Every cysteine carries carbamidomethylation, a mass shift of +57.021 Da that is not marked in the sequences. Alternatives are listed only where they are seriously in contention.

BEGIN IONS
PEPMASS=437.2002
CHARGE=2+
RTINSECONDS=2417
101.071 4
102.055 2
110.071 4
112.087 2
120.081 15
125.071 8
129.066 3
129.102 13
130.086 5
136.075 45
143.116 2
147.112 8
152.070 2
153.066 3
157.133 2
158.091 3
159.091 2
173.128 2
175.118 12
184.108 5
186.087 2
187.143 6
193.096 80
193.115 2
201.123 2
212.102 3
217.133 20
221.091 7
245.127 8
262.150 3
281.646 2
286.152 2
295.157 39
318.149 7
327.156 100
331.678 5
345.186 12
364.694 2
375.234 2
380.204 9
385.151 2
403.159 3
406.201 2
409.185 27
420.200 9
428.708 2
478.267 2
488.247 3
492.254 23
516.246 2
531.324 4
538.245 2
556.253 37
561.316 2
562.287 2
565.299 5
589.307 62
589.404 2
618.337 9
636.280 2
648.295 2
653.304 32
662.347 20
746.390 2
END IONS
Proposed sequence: GYPFSM[+15.9949]R
Probability: 0.98
Alternatives: none found
Mods: oxidation on M6; Formula: C39H56N10O11S; Theoretical neutral mass: 872.3851 Da; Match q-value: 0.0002; Protein: UDP-arabinopyranose mutase (AXG93_3217s1280, A0A176VXV8); Protein positions: 155-161; Residues the ladder does not order: G1-Y2, S5-M6
Peak identities: y1 +R 175.118; y3 +SM[+15.9949] 409.185; y4 +F 556.253; y5 +P 653.304; y5²⁺ 327.156; b2 +GY 221.091; y1-NH3 158.091; y3-CH4SO 345.186; y4-CH4SO 492.254; y4-H2O 538.245; y5-CH4SO 589.307; y5-NH3 636.280; y5-CH4SO²⁺ 295.157; a2 193.096; int PF-CO 217.133; int PF 245.127; imm. R-NH3 112.087; imm. F 120.081; imm. Y 136.075

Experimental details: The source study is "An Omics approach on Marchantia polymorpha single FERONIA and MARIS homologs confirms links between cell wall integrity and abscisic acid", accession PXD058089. The biological material was derived from Marchantia polymorpha. Cleavage enzyme: trypsin. Spectra were recorded on Q Exactive Plus using HCD fragmentation.